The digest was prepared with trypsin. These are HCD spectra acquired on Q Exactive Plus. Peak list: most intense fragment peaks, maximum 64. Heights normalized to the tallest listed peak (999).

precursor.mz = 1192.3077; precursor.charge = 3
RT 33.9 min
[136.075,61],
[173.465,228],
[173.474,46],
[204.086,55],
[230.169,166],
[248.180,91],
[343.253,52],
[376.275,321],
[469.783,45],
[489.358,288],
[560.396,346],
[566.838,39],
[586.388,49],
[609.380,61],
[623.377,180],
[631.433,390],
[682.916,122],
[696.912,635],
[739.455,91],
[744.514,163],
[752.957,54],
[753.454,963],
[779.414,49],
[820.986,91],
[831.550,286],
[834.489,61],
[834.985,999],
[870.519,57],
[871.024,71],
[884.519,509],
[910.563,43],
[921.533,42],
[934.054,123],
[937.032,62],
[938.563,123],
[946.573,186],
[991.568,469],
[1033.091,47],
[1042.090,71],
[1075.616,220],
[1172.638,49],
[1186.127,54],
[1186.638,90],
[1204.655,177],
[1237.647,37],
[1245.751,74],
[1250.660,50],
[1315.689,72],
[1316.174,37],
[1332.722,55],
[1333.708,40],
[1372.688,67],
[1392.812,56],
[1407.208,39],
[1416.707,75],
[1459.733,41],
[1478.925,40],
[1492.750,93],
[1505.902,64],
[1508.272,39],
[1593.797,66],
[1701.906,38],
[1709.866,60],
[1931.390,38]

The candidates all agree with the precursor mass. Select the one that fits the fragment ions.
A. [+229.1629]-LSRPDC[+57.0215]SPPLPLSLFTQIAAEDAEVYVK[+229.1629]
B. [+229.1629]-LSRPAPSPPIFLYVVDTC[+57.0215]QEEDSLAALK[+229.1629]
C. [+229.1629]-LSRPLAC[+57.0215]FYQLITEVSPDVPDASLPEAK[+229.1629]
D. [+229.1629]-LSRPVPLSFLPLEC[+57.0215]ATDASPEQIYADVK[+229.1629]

B, that is, [+229.1629]-LSRPAPSPPIFLYVVDTC[+57.0215]QEEDSLAALK[+229.1629].

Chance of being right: 99%
Identified fragments: 834.985 = b(13)^2+, 753.454 = b(12)^2+, 696.912 = b(11)^2+, 884.519 = b(14)^2+, 991.568 = b(16)^2+, 631.433 = y(4), 560.396 = y(3), 376.275 = y(1), 489.358 = y(2), 831.550 = y(6), 1075.616 = y(8), 946.573 = y(7), 623.377 = b(10)^2+, 1204.655 = y(9), 230.169 = tag ion, 744.514 = y(5), 934.054 = b(15)^2+, 938.563 = b(7), 1492.750 = y(11), 1186.638 = parent-NH3^3+, 1245.751 = b(10), 1315.689 = y(10)-NH3, 1042.090 = b(17)^2+, 1372.688 = b(22)^2+, 1593.797 = y(12), 1505.902 = b(12), 136.075 = imm. Y, 1392.812 = b(11), 1332.722 = y(10), 1186.127 = b(19)^2+, 343.253 = b(1), 1250.660 = b(20)^2+, 586.388 = b(3), 1033.091 = b(17)-H2O^2+, 469.783 = b(7)^2+, 910.563 = a(7), 921.533 = b(7)-NH3, 1407.208 = b(23)-H2O^2+, 566.838 = b(9)^2+, 1508.272 = b(25)^2+